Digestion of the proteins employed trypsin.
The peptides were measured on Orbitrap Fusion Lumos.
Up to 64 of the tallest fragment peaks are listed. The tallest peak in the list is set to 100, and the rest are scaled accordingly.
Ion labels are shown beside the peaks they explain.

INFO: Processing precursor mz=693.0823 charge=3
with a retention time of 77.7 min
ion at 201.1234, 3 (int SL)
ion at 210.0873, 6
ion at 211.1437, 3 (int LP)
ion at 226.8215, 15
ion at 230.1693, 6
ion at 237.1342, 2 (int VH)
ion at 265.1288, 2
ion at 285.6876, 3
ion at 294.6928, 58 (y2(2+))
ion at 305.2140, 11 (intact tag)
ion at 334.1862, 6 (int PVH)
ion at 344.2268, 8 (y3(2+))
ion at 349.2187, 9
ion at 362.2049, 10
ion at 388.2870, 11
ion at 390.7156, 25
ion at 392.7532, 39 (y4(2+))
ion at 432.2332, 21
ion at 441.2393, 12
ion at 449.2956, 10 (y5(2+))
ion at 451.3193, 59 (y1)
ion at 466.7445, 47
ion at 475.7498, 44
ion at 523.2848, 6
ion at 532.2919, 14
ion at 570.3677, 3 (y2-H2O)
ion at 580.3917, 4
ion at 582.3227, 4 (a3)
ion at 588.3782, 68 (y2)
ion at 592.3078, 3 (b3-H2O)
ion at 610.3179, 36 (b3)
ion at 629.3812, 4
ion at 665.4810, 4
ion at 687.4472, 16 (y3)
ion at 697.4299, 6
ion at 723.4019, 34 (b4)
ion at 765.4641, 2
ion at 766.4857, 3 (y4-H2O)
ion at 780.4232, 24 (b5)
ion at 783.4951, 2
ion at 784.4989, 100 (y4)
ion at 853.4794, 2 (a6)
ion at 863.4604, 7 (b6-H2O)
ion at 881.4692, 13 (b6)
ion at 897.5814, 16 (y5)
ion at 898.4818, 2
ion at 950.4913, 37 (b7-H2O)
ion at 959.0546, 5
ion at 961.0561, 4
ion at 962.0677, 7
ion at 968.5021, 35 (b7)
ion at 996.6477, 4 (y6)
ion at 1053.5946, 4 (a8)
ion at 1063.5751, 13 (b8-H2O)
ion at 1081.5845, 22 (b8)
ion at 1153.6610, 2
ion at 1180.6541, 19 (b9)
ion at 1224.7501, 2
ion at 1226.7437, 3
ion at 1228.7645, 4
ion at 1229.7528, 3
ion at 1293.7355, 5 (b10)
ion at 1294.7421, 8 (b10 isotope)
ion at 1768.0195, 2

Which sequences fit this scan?
(tmtpro)-SSMLGTSLVLPVHK(tmtpro)
Confidence in the match: 99%

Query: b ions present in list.
b3, b4, b5, b6, b7, b8, b9 and b10.

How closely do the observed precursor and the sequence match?
m/z calculated: 693.0827. Resulting error: -0.6 ppm.

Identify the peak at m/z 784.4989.
The peak at m/z 784.4989 is the ion y4, which here means the last 4 residues (PVHK), charge 1+.

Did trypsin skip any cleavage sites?
None were missed.